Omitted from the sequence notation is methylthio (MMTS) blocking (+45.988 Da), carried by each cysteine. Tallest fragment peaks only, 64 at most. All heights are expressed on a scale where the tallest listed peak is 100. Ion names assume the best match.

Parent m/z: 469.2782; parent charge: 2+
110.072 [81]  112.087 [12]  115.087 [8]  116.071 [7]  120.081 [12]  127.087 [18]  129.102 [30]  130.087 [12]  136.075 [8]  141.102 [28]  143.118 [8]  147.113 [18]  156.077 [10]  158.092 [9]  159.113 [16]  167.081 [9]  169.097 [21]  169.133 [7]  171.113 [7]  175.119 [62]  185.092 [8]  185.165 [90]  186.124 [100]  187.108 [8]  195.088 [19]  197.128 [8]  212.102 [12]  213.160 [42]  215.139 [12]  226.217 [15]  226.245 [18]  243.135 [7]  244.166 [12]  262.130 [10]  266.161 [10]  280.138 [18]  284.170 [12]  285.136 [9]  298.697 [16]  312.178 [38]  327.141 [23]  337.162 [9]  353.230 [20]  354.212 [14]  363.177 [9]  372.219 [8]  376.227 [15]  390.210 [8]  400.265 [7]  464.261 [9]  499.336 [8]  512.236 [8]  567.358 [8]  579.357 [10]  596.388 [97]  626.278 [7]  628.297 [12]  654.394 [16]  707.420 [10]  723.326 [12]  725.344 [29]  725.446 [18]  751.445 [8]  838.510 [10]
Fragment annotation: y1+ (147.113) | y2+ (284.170) | y5+ (567.358) | y7+ (751.445) | y7++ (376.227) | b2+ (187.108) | y1-H2O+ (129.102) | y1-NH3+ (130.087) | y2-H2O+ (266.161) | b2-H2O+ (169.097) | a2+ (159.113) | Imm-H (110.072)
Top hit: VSPSLAVHK
Confidence: moderate
Could also be: none in contention

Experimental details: This one is from Homo sapiens. The study introduces a peroxisome-targeted 3XHA epitope tag (PEROXO-Tag) and an anti-HA immunoprecipitation workflow for rapid isolation of peroxisomes from HEK293T cells, characterised by proteomics. Conditions of this sample: strain: HEK293T; material: whole-cell lysate; extract: none (whole-cell digest); pool: Control-PEROXO and HA-PEROXO cells combined, high pH fractionated. Digestion was done with trypsin. Mass spectrometer: Q Exactive HF-X.